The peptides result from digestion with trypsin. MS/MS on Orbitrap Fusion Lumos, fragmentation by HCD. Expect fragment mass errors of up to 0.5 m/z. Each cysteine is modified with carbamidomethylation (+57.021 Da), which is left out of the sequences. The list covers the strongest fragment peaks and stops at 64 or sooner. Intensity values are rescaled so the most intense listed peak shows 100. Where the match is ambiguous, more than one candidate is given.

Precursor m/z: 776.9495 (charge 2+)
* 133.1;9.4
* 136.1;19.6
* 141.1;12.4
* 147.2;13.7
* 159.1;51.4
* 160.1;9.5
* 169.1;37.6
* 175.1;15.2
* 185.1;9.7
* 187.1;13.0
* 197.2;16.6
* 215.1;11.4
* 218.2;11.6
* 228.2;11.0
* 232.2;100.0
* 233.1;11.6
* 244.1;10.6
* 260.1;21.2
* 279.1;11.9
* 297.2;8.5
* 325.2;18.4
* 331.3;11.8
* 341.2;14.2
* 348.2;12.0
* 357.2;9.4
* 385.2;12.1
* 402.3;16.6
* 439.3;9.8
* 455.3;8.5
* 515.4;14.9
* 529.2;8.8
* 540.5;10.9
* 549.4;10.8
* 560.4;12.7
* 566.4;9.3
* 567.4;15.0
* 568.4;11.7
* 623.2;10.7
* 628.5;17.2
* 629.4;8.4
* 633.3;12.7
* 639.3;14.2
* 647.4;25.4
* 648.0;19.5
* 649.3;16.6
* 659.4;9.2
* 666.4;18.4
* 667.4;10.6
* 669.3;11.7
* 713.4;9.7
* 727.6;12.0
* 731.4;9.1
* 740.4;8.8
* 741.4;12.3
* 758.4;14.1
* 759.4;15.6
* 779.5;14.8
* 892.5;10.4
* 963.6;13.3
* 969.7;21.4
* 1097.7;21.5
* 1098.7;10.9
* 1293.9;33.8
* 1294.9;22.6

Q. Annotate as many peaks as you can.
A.
147.2: y1
218.2: y2
331.3: y3
402.3: y4
515.4: y5
628.5: y6
727.6: y7
969.7: y9
1097.7: y10
549.4: y10++
1293.9: y12
647.4: y12++
260.1: b2
357.2: b3
385.2: y4-NH3
566.4: b5-H2O
567.4: b5-NH3
133.1: a1
232.2: a2
629.4: y6 isotope
1098.7: y10 isotope
1294.9: y12 isotope

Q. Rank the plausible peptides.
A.
- CVPVQNQVLIALAK | 0.99

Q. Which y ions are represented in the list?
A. y1, y2, y3, y4, y5, y6, y7, y9, y10 and y12.

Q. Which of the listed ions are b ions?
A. b2 and b3.